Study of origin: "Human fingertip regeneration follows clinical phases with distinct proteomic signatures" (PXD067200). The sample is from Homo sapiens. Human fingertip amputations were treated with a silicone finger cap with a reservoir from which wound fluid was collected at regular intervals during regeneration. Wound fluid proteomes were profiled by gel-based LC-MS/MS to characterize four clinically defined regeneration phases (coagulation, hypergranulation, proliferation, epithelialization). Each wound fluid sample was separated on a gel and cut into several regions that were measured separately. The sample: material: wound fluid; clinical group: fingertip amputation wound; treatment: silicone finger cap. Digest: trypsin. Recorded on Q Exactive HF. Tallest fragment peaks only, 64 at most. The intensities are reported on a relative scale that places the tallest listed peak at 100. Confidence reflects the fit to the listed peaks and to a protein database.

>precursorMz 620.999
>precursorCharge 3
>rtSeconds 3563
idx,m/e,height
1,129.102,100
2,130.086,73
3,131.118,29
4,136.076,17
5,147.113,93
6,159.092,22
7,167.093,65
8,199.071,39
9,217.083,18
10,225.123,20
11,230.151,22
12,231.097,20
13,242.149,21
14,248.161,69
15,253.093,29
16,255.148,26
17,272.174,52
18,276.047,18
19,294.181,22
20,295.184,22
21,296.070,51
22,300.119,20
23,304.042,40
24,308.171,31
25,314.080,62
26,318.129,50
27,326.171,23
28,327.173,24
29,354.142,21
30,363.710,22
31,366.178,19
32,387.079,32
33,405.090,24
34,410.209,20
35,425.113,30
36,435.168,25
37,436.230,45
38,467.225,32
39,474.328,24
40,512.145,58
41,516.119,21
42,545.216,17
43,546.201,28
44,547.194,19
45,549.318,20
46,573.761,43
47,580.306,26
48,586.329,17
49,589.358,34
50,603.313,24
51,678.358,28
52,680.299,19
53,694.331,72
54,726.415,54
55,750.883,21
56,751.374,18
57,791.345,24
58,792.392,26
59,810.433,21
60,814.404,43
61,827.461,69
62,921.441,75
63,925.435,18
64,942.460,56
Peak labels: y1 147.11, y2 248.16, y4 474.33, y5 589.36, y5++ 295.18, y6 726.42, y6++ 363.71, y7 827.46, y13++ 810.43, b2 242.15, b3 436.23, b4 549.32, b5 678.36, b6 792.39, b7 921.44, b11++ 694.33, b12++ 750.88, y1-H2O 129.10, y1-NH3 130.09, y2-H2O 230.15, b2-NH3 225.12, internal-THD 354.14, internal-HDI 366.18, internal-LTHD 467.23
Match: LQH(+57.02)LENELTHDIITK - 90%
Mods: carbamidomethylation on H3 | Elemental formula: C81H133N23O27 | Theoretical neutral mass: 1859.9741 Da | Share of listed intensity explained: 45% | Bond coverage: 13 of 14 | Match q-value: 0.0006 | Protein match: Alpha-1-antitrypsin (SERPINA1, P01009) | Position in protein: 284-298